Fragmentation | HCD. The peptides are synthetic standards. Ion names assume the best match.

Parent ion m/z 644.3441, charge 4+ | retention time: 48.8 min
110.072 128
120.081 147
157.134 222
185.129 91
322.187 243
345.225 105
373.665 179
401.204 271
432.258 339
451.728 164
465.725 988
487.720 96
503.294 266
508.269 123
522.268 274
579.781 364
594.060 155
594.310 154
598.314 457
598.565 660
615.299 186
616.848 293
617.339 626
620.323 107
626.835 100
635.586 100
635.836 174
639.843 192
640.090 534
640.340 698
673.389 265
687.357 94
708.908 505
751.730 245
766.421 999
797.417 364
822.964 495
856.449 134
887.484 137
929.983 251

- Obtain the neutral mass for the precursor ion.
  2573.347 Da, which is the difference m/z − 1.00728 multiplied by 4.

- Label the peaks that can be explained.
  y3 (345.225) | y4 (432.258) | y5 (503.294) | y6 (617.339) | y12^2 (616.848) | y13^2 (673.389) | y14^2 (708.908) | y15^2 (766.421) | y16^2 (822.964) | y17^2 (887.484) | y21^3 (751.730) | y22^3 (797.417) | y22^4 (598.314) | b2 (185.129) | b3 (322.187) | b6 (687.357) | b7^2 (401.204) | b8^2 (465.725) | b9^2 (522.268) | b10^2 (579.781) | b11^2 (615.299) | b16^2 (856.449) | b17^2 (929.983) | b17^3 (620.323) | a2 (157.134) | prec-H2O^4 (639.843) | prec-NH3^4 (640.090) | Imm-H (110.072) | Imm-F (120.081) | y22^4+i (598.565) | prec-NH3^4+i (640.340)

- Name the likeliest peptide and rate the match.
  ALHLDHNELDALGRGVFVNASGLR - 99%